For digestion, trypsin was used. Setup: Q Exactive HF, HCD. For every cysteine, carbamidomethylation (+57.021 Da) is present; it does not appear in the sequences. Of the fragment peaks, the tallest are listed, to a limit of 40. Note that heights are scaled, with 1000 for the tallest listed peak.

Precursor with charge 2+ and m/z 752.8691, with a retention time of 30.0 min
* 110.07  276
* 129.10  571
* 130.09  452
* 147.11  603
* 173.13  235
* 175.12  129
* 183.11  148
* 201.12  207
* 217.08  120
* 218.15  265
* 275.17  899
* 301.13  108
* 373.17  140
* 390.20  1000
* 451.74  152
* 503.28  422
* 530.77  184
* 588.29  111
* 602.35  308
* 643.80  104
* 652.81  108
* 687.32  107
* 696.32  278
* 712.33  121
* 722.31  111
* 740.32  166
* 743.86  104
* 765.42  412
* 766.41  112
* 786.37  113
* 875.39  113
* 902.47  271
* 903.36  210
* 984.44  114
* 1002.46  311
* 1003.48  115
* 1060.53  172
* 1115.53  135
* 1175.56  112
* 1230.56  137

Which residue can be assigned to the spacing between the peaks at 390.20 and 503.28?
Here the gap is 113.08, a match for leucine or isoleucine (L/I) with its residue mass of 113.08.

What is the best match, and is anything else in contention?
LSEDGTHYVLN[+0.9840]GAK
Match confidence: 99%

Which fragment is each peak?
147.11 = y1, 218.15 = y2, 275.17 = y3, 390.20 = y4, 503.28 = y5, 602.35 = y6, 765.42 = y7, 902.47 = y8, 451.74 = y8 2+, 1060.53 = y10, 530.77 = y10 2+, 1175.56 = y11, 588.29 = y11 2+, 652.81 = y12 2+, 696.32 = y13 2+, 201.12 = b2, 740.32 = b7, 1002.46 = b9, 1115.53 = b10, 1230.56 = b11, 129.10 = y1-H2O, 130.09 = y1-NH3, 373.17 = y4-NH3, 643.80 = y12-H2O 2+, 687.32 = y13-H2O 2+, 183.11 = b2-H2O, 722.31 = b7-H2O, 984.44 = b9-H2O, 173.13 = a2, 712.33 = a7, 743.86 = precursor-H2O 2+, 217.08 = int SE, 301.13 = int HY, 110.07 = imm(H)